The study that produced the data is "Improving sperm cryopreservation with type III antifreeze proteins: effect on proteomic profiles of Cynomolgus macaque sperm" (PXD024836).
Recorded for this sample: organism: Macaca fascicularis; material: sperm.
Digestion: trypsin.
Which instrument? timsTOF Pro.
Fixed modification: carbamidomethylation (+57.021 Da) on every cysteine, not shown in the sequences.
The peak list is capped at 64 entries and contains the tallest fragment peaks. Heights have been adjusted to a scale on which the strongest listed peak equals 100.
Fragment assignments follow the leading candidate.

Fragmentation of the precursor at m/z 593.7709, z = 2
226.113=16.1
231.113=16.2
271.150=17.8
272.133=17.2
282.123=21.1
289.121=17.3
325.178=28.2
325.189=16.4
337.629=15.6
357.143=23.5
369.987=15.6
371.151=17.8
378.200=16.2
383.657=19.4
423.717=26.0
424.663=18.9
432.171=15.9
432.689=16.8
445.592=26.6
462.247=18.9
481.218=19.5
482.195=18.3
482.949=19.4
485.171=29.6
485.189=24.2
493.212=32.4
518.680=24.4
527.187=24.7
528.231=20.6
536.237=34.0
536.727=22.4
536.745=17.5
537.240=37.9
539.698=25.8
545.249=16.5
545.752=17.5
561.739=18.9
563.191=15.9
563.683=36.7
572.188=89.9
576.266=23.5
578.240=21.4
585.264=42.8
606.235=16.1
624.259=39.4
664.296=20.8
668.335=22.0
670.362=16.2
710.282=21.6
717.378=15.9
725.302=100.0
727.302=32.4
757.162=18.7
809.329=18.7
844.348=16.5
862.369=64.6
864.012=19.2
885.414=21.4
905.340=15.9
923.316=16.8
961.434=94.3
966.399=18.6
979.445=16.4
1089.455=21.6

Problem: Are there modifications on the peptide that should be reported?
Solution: None.

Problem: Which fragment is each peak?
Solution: 226.113: b(2), 325.189: b(3), 378.200: y(4), 462.247: b(4), 481.218: y(9) 2+, 493.212: y(5), 536.237: y(10)-H2O 2+, 536.745: y(10)-NH3 2+, 545.249: y(10) 2+, 545.752: y(10) 2+ iso1, 585.264: p-NH3 2+, 624.259: y(6), 725.302: y(7), 844.348: y(8)-H2O, 862.369: y(8), 961.434: y(9), 966.399: b(9)-NH3

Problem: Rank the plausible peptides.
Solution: {"PQVHTMDSSGK": "firm"}

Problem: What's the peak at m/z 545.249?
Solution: m/z 545.249 represents y(10) 2+, namely the last 10 residues (QVHTMDSSGK), charge 2+.